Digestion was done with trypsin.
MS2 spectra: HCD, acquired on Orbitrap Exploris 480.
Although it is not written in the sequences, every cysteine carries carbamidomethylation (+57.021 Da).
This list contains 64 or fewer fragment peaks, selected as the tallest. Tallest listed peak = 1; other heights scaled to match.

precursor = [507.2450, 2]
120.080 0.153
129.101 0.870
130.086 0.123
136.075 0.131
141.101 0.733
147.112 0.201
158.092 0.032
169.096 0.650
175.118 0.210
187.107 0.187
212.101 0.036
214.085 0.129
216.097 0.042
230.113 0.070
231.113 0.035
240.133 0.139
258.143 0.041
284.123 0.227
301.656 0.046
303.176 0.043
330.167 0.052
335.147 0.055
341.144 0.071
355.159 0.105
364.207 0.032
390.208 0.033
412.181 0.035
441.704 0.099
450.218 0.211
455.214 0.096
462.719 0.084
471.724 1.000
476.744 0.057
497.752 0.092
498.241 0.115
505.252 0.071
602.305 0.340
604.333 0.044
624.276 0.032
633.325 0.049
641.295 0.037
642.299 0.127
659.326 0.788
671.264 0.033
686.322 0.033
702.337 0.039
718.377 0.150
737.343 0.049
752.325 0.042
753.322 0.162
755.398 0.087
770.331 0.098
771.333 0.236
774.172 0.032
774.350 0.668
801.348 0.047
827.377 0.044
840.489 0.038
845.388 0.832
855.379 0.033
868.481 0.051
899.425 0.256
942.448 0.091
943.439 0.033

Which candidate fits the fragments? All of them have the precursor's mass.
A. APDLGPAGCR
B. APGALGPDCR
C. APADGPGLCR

Best fit: C
In terms of matched b and y ions, the counts are 7 for A, 6 for B and 15 for C.

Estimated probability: 0.99
Annotation:
471.72	y9 2+
845.39	y8
659.33	y6
141.10	a2
774.35	y7
169.10	b2
602.31	y5
284.12	int. PAD
175.12	y1
240.13	b3
642.30	y6-NH3
498.24	p-H2O 2+
355.16	b4
942.45	y9
462.72	y9-H2O 2+
505.25	y4
341.14	int. PADG
335.15	y2
330.17	y6 2+
301.66	y5 2+
827.38	y8-H2O
212.10	int. GPG
412.18	b5
158.09	y1-NH3